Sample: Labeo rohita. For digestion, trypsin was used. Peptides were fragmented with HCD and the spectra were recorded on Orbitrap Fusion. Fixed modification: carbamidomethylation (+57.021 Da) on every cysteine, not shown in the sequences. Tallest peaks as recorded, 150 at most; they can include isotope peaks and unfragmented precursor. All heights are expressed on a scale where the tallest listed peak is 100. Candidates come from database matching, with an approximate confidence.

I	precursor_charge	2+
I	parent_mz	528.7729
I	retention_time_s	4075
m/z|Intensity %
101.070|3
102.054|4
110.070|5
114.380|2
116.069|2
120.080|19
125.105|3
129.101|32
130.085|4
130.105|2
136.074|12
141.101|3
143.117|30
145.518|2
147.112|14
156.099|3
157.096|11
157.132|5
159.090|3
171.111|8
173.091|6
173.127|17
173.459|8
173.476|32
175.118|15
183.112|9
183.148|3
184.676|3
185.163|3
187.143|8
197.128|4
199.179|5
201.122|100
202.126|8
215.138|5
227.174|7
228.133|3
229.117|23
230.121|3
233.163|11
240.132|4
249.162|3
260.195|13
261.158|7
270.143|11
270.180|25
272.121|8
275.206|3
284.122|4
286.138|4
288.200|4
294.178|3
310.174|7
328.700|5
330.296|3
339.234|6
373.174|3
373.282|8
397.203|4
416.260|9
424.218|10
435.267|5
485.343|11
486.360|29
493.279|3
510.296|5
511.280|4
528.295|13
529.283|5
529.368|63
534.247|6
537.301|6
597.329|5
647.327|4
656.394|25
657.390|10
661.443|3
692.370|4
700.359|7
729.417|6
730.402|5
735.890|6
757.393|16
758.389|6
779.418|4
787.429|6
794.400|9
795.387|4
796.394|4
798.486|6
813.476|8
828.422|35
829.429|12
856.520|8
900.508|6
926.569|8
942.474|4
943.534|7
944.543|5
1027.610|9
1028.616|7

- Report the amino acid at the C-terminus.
  K, that is, lysine.

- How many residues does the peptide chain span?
  Length: 9 residues.

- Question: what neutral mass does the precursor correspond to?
  In daltons, 1055.531, from (m/z − 1.00728) × 2.

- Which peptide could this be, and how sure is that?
  DLAGYLNYK [very strong]

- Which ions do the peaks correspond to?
  147.112 y1 +K, 310.174 y2 +Y, 424.218 y3 +N, 537.301 y4 +L, 700.359 y5 +Y, 757.393 y6 +G, 828.422 y7 +A, 229.117 b2 +DL, 129.101 y1-18, 130.085 y1-17, 201.122 a2, 136.074 imm. Y, 130.105 y1-18+i, 202.126 a2+i, 230.121 b2+i, 829.429 y7+i
Probably co-isolated: GLVGDITLDNVPLKK [z=3] - 171.111 b2, 270.180 b3, 275.206 y2, 485.343 y4, 813.476 y7, 1027.610 y9